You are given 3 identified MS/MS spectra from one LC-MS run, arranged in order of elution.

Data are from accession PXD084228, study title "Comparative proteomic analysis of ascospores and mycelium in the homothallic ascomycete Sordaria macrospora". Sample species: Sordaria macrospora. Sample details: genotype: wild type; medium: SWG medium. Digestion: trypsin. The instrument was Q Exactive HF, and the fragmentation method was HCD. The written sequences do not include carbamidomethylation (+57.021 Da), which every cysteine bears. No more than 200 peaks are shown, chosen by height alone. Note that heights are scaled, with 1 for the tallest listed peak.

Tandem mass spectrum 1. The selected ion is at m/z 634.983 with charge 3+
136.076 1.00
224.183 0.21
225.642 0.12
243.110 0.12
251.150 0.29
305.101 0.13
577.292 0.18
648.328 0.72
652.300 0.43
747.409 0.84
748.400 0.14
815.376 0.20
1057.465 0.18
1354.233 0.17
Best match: LHGTNEYNQVVANQSTK (90%)
Mods: none; Elemental formula: C80H127N25O29
Fragment ions: 136.076 (Imm-Y), 243.110 (internal NQ), 251.150 (b2), 577.292 (y5), 648.328 (y6), 652.300 (b6), 747.409 (y7), 815.376 (b7), 1057.465 (b9)

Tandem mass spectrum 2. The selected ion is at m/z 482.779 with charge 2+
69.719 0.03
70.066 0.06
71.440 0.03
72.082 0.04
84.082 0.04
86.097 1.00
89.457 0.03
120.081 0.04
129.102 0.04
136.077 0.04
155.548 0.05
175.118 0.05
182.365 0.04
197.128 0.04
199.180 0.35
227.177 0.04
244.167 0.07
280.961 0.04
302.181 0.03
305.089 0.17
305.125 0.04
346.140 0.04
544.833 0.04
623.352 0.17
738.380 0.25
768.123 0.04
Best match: LIDTFISR (85%)
Mods: none; Elemental formula: C44H73N11O13
Fragment ions: 86.097 (Imm-L/I), 120.081 (Imm-F), 175.118 (y1), 199.180 (a2), 227.177 (b2), 623.352 (y5), 738.380 (y6)

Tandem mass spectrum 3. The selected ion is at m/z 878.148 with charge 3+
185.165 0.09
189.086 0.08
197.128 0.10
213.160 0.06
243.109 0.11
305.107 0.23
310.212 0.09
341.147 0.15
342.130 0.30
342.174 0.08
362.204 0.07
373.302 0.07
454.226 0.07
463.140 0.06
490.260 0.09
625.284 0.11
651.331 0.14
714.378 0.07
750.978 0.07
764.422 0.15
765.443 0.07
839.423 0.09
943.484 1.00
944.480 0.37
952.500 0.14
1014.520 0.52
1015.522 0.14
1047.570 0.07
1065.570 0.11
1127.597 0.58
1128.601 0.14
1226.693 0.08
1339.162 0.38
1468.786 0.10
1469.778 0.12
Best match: TSPEDLPVILVGGGAVIAPDQLQGASK (90%)
Mods: none; Elemental formula: C116H194N30O39
Fragment ions: 185.165 (internal VI-CO), 189.086 (b2), 197.128 (internal PV), 213.160 (internal VI), 243.109 (internal GGGA), 310.212 (internal LPV), 341.147 (internal PDQ), 342.130 (internal PED), 362.204 (y4), 454.226 (internal PDQL), 490.260 (y5), 625.284 (b6-H2O), 651.331 (internal PEDLPV), 714.378 (y7-NH3), 839.423 (b8), 943.484 (y9), 944.480 (y9 iso1), 952.500 (b9), 1014.520 (y10), 1015.522 (y10 iso1), 1047.570 (b10-H2O), 1065.570 (b10), 1127.597 (y11), 1128.601 (y11 iso1), 1226.693 (y12), 1468.786 (y16), 1469.778 (y16 iso1)